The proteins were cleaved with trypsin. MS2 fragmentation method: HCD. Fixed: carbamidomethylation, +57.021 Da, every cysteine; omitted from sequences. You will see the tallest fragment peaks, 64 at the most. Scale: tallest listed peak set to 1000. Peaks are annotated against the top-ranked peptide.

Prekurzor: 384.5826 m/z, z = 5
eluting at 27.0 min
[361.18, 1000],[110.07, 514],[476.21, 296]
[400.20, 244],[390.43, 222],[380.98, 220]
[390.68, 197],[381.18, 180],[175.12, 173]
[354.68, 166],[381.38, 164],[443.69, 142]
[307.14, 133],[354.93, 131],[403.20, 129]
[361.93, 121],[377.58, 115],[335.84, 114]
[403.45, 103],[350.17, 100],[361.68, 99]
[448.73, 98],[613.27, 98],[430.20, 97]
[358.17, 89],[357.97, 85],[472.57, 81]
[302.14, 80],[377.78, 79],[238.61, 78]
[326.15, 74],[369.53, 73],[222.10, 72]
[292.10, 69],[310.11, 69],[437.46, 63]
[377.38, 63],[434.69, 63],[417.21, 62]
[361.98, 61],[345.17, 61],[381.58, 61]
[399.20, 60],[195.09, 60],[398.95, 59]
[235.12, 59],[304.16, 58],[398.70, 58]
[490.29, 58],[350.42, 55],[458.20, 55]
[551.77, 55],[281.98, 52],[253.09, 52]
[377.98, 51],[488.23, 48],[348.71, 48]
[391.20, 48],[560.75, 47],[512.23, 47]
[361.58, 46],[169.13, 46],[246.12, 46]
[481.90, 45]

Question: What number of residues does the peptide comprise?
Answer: It contains 16 residues.

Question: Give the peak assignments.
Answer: y1 +R 175.12, y2 +E 304.16, y3 +G 361.18, y4 +N[Deamidated] 476.21, y4++ 238.61, y5 +H 613.27, y5++ 307.14, y7++ +SW 443.69, y8++ +H 512.23, y9++ +P 560.75, y14^5 350.17, y15^5 +G 361.58, b3 +DGH 310.11, b5++ +HR 302.14, b7++ +PV 400.20, b8++ +P 448.73, b9+++ +H 345.17, b12+++ +SWH 481.90, y4-H2O 458.20, y7-H2O++ 434.69, b3-H2O 292.10, b7-H2O++ 391.20, b10-H2O++ 551.77, p-H2O^5 380.98, p-NH3^5 381.18, internal-GH 195.09, internal-PH 235.12, internal-HN[Deamidated] 253.09, internal-HRPV 490.29, imm(H) 110.07, p-NH3^5 iso1 381.38, p-NH3^5 iso2 381.58

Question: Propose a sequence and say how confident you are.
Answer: DGHHRPVPHSWHN[Deamidated]GER - 0.99